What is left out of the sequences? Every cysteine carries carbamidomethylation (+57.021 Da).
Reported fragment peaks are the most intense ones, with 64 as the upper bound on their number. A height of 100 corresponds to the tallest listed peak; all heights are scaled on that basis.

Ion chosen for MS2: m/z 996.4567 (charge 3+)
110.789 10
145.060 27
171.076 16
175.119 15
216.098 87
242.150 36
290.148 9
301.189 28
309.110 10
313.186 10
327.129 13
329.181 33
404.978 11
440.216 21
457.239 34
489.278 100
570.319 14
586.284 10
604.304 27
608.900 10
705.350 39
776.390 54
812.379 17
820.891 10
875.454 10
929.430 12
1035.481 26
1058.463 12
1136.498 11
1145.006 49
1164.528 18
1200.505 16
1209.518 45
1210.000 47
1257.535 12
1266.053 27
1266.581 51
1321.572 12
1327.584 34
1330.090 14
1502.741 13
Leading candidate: SGALQIESSEETDQGKYECVATN[+0.9840]SAGVR, 0.99
Modified residues: deamidation on N23
Molecular formula: C121H195N35O51S
Calculated mass: 2986.3462 Da
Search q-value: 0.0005
Measured neutral mass: 2986.348 Da
Stretches of unproven order: S1-G2, S8-D13, Q14-K16, S24-V27
Identified fragments: {"145.060": "b2", "175.119": "y1", "216.098": "b3", "242.150": "internal LQ", "301.189": "a4", "313.186": "internal ALQ", "329.181": "b4", "440.216": "b5-NH3", "457.239": "b5", "489.278": "y5", "570.319": "b6", "604.304": "y6", "705.350": "y7", "776.390": "y8", "812.379": "y15-NH3^2", "820.891": "y15^2", "875.454": "y9", "1035.481": "y10", "1136.498": "y21-NH3^2", "1145.006": "y21^2", "1164.528": "y11", "1200.505": "y22-H2O^2", "1209.518": "y22^2", "1257.535": "y23-NH3^2", "1266.053": "y23^2", "1321.572": "y24-NH3^2", "1327.584": "y12", "1330.090": "y24^2"}

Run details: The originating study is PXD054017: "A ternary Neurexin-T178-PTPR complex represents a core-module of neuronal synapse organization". Species listed for the study: Mus musculus and Rattus norvegicus. The protease here was trypsin.